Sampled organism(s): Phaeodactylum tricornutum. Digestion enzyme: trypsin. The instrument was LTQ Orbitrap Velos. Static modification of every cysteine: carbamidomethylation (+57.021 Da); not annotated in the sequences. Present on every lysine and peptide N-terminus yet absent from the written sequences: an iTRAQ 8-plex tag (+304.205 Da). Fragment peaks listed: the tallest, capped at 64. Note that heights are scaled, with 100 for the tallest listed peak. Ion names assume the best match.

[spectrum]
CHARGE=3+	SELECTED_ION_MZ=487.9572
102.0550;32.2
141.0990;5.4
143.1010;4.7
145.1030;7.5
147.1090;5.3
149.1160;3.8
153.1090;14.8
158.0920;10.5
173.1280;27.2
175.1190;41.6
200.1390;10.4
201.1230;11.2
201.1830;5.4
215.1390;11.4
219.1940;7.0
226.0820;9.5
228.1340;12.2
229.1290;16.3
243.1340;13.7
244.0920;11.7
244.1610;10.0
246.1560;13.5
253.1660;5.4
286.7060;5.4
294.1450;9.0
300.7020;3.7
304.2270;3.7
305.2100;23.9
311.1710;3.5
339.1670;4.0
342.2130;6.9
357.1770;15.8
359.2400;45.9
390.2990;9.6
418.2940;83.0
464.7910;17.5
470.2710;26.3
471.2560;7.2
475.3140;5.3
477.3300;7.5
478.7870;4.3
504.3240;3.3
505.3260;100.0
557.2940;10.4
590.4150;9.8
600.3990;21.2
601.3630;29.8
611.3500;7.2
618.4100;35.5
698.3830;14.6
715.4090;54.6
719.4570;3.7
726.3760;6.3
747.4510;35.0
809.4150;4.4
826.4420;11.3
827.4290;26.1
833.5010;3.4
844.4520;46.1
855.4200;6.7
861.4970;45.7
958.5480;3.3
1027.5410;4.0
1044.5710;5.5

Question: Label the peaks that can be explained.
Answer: {"imm(E)": 102.0550, "y1-NH3": 158.0920, "internal-SI-CO": 173.1280, "y1": 175.1190, "internal-NI-CO": 200.1390, "internal-SI": 201.1230, "internal-IE-CO": 215.1390, "internal-EN-H2O": 226.0820, "internal-NI": 228.1340, "y2-NH3": 229.1290, "internal-IE": 243.1340, "internal-EN": 244.0920, "y2": 246.1560, "whole tag": 305.2100, "internal-IEN-H2O": 339.1670, "y3-NH3": 342.2130, "internal-IEN": 357.1770, "y3": 359.2400, "a1": 390.2990, "b1": 418.2940, "y4-H2O": 470.2710, "y4-NH3": 471.2560, "a2": 477.3300, "b2": 505.3260, "a3": 590.4150, "b3-H2O": 600.3990, "y5": 601.3630, "b3": 618.4100, "y6-NH3": 698.3830, "y6": 715.4090, "a4": 719.4570, "b4": 747.4510, "y7-H2O": 826.4420, "y7-NH3": 827.4290, "a5": 833.5010, "y7": 844.4520, "b5": 861.4970, "y9-NH3": 1027.5410, "y9": 1044.5710}

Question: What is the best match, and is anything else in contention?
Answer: ISIENIELAR [very strong]

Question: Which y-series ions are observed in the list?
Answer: y1, y2, y3, y5, y6, y7 and y9.